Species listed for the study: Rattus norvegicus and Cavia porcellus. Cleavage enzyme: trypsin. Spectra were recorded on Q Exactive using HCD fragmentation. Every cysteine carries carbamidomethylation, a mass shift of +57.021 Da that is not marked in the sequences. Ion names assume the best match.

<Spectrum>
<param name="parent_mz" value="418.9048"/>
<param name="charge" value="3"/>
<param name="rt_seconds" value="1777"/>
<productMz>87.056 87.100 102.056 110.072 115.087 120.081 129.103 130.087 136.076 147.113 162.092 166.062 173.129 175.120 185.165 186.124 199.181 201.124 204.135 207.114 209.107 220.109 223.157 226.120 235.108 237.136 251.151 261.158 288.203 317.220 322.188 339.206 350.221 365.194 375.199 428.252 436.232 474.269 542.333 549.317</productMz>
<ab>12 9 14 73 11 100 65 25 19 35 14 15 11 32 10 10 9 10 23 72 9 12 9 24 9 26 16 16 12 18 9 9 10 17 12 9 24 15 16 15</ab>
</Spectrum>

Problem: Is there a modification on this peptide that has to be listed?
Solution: No.

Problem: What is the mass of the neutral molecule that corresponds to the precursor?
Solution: 1253.693 Da = 3 × (m/z − 1.00728).

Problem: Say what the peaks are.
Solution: 147.113 [y1 +K] | 204.135 [y2 +G] | 317.220 [y3 +L] | 542.333 [y5 +PQ] | 235.108 [b2 +SF] | 129.103 [y1-H2O] | 130.087 [y1-NH3] | 186.124 [y2-H2O] | 428.252 [y4-NH3] | 207.114 [a2] | 223.157 [internal HL-CO] | 226.120 [internal PQ] | 237.136 [internal VH] | 251.151 [internal HL] | 339.206 [internal PQL] | 350.221 [internal VHL] | 102.056 [immonium E] | 110.072 [immonium H] | 120.081 [immonium F]

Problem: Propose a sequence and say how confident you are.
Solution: SFVHLEPQLGK
Reliability: almost certain